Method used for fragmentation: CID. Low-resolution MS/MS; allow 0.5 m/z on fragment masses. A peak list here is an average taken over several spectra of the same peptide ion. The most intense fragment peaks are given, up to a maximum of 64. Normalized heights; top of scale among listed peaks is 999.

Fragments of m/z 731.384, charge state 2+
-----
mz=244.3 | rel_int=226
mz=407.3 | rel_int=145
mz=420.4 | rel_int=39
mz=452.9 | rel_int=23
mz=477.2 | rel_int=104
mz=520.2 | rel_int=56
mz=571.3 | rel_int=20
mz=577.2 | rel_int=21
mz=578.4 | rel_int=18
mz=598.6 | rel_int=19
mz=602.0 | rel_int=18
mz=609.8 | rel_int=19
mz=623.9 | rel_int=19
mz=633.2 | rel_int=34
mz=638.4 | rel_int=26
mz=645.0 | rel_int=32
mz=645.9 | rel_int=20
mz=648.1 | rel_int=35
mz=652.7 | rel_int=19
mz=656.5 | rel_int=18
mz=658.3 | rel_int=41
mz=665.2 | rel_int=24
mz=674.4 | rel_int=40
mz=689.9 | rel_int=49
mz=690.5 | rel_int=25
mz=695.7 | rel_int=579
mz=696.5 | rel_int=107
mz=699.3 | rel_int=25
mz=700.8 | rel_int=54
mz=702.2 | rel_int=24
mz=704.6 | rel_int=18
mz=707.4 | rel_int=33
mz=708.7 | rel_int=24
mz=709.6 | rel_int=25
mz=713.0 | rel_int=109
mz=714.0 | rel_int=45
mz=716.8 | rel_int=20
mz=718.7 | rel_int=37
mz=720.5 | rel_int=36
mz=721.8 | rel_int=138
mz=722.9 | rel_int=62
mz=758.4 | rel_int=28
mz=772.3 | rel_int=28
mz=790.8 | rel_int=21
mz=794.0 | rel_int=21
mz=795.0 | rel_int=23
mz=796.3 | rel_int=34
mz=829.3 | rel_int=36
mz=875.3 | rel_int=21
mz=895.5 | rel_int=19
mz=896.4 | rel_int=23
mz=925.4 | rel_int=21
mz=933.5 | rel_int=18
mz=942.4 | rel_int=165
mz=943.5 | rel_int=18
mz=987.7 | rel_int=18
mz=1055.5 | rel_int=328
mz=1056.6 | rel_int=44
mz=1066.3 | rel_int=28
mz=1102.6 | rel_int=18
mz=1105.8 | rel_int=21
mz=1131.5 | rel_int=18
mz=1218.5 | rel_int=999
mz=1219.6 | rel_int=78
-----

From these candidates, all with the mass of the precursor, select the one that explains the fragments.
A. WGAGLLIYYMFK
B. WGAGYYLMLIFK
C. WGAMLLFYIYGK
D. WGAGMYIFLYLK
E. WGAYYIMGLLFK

It is E, WGAYYIMGLLFK. The matched b and y ions number 5 for A, 8 for B, 5 for C, 5 for D and 10 for E.

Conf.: good
Explained peaks: b2 244.3, y3 407.3, y4 520.2, y5 577.2, y11^2+ 638.4, b8 942.4, b8 M+1 943.5, b9 1055.5, b9 M+1 1056.6, y10 1218.5, y10 M+1 1219.6